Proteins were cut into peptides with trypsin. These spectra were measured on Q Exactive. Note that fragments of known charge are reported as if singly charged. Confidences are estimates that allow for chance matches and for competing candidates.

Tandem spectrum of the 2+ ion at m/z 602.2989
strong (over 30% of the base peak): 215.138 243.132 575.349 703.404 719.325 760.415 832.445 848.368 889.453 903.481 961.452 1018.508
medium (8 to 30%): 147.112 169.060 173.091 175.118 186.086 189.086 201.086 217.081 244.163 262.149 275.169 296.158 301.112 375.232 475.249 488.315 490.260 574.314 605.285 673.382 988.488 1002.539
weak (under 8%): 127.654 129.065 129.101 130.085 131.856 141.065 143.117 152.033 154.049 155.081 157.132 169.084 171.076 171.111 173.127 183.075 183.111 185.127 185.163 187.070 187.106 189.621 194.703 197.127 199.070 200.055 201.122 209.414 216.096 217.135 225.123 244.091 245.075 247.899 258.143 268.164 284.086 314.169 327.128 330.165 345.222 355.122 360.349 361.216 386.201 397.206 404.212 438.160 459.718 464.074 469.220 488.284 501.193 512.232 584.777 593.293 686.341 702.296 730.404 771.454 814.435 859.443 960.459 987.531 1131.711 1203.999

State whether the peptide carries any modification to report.
No, nothing to report.

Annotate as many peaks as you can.
175.118 (y(1) +R), 262.149 (y(2) +S), 375.232 (y(3) +L), 488.315 (y(4) +L), 575.349 (y(5) +S), 703.404 (y(6) +Q), 832.445 (y(7) +E), 903.481 (y(8) +A), 1018.508 (y(9) +D), 186.086 (b(2) +GQ), 301.112 (b(3) +D), 501.193 (b(5) +AE), 814.435 (y(7)-H2O), 169.060 (b(2)-NH3), 284.086 (b(3)-NH3), 355.122 (b(4)-NH3), 593.293 (p-H2O^2)

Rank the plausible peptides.
GQDAEQSLLSR, probability 0.99

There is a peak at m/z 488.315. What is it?
The peak at m/z 488.315 comes from y(4), that is, the last 4 residues (LLSR), charge 1+.